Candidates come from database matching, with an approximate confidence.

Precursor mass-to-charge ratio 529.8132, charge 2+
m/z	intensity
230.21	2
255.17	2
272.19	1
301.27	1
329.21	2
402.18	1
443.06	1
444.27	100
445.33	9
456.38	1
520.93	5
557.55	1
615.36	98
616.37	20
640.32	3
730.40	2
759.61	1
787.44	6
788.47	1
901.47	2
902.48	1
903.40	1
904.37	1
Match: (+229.16)-VDPVFPR, almost certain
Modifications: a TMT 6/10/11-plex tag on the N-terminus; Chemical formula: C47[13C]4H80N11[15N]O12; Calculated monoisotopic mass: 1057.6123 Da; Mass error: -0.4 ppm; Matched intensity: 94%; Cleavages seen: 4 of 6; Protein match: G protein-regulated inducer of neurite outgrowth 1 (GPRIN1, Q7Z2K8); Taxon: Homo sapiens; Residues whose order the peaks leave open: P3-V4, P6-R7
Fragment assignments: 255.17 y2-NH3, 272.19 y2, 301.27 a1, 329.21 b1, 444.27 b2, 445.33 b2 isotope, 520.93 parent-H2O++, 615.36 y5, 616.37 y5 isotope, 640.32 b4, 787.44 b5, 788.47 b5 isotope

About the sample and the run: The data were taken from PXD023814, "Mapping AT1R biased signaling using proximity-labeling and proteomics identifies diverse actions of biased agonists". Sample species: Homo sapiens. The sample: material: cells (streptavidin-enriched proximity-labeled proteins); genotype: doxycycline-inducible AT1R-APEX overexpression; extract: biotin-streptavidin enrichment; method: TMT multiplexed labeling, Orbitrap. Proteolysis was carried out with trypsin. Spectra were acquired by CID fragmentation. Fragment m/z values are accurate only to about 0.5.